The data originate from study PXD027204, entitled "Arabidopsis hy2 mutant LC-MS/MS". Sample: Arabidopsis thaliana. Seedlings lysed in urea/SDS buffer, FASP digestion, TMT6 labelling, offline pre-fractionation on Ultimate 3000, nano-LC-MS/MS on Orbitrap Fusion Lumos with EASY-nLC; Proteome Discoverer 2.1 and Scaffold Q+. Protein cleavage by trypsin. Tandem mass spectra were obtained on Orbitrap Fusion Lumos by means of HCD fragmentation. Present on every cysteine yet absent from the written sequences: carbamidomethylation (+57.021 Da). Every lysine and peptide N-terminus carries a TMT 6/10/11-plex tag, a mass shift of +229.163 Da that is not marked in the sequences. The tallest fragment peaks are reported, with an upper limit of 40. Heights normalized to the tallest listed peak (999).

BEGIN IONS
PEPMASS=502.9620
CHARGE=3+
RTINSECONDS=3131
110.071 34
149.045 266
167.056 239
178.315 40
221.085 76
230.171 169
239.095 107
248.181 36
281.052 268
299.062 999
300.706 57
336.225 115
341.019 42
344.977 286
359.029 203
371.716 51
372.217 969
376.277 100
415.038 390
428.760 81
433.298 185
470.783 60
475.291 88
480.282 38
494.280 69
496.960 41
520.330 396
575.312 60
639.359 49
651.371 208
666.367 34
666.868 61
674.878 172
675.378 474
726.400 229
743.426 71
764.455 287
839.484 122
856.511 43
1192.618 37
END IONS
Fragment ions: y1+ +K 376.277 | y2+ +G 433.298 | y3+ +S 520.330 | y4+ +M 651.371 | y5+ +I 764.455 | b4+ 743.426 | b4++ 372.217 | b5+ +I 856.511 | b5++ 428.760 | b6++ +M 494.280 | b4-NH3+ 726.400 | b5-NH3+ 839.484 | prec-H2O+++ 496.960 | tag ion 230.171
Match: LREDIMSGK
Est. probability: 0.99
Modifications: only the fixed ones
Formula: C59[13C]8H117N15[15N]2O19S
Calculated monoisotopic mass: 1505.8641 Da
Precursor error: +0.0 ppm
Explained intensity: 41%